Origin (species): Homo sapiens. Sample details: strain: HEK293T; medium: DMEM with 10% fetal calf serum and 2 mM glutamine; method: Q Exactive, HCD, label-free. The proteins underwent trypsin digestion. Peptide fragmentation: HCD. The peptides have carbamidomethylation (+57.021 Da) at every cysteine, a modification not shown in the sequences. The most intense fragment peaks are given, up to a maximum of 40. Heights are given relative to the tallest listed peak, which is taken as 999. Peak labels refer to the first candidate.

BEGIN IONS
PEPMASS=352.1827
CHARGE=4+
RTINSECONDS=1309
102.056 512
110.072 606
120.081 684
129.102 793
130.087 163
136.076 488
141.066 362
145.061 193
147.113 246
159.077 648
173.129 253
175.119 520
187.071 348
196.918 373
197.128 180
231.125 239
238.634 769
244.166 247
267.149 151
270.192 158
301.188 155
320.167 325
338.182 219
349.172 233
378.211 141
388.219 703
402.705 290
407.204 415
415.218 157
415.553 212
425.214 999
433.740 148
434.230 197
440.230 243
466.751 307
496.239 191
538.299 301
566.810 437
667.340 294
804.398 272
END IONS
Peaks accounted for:
- 175.119: y1
- 338.182: y2
- 425.214: y3
- 538.299: y4
- 667.340: y5
- 804.398: y6
- 402.705: y6²⁺
- 466.751: y7²⁺
- 566.810: y9²⁺
- 378.211: y9³⁺
- 440.230: y11³⁺
- 145.061: b2
- 407.204: y3-H2O
- 159.077: internal GE-CO
- 187.071: internal GE
- 102.056: imm E
- 110.072: imm H
- 136.076: imm Y
Assignment: SGETVKHEISYR (confident, 99%)
Modifications: none
Elemental formula: C60H96N18O21
Theoretical neutral mass: 1404.6997 Da
Bonds covered: 10 of 11